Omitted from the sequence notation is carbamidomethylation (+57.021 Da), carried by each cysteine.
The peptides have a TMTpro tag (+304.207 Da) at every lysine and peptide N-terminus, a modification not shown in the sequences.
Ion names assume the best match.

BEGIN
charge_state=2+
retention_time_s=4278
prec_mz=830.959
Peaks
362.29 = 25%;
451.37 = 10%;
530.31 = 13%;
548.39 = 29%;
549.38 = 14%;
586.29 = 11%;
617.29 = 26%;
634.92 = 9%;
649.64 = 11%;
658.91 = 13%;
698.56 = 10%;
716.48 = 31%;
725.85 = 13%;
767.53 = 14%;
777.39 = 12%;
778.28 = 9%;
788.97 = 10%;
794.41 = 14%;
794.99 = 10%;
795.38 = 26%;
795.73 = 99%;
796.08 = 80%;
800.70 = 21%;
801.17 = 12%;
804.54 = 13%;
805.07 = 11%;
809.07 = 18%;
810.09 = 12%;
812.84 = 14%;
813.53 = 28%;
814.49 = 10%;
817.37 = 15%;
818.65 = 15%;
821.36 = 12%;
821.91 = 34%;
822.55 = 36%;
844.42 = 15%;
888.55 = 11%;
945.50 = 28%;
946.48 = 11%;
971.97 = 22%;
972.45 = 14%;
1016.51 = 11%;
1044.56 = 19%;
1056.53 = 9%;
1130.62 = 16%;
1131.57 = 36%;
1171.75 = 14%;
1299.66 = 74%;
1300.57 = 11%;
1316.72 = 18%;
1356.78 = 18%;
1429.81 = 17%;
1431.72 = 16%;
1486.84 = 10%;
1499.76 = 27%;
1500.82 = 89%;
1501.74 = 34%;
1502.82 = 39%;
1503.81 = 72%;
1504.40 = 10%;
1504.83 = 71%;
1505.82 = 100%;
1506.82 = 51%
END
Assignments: 844.42 is y7, 945.50 is y8 +T, 1044.56 is y9 +V, 1131.57 is y10 +S, 1299.66 is y12 +PA, 362.29 is b1 +G, 530.31 is b3 +PA, 617.29 is b4 +S, 716.48 is b5 +V, 817.37 is b6 +T, 888.55 is b7 +A, 1016.51 is b8 +Q, 1130.62 is b9 +N, 1316.72 is b10 +W, 1429.81 is b11 +L, 1486.84 is b12 +G, 821.91 is p-H2O 2+, 946.48 is y8 M+1, 1300.57 is y12 M+1
Ranking:
- GPASVTAQNWLGR (99%)
Elemental formula: C67[13C]7H118N20[15N]2O21; Calculated mass: 1659.9017 Da; Explained intensity: 26%; Source protein: Glycerol operon regulatory protein (KY5_1138, A0A291Q3T5); Protein positions: 143-155; Observed mass: 1659.903 Da; Order not shown by the fragments: P2-A3

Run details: Source species: Streptomyces formicae. Experimental condition: material: whole-cell biomass; medium: SFM agar; time: 5 days growth. The protease used was trypsin. The measurements used Orbitrap Eclipse as the mass spectrometer and CID for fragmentation. Low-resolution MS/MS; allow 0.5 m/z on fragment masses.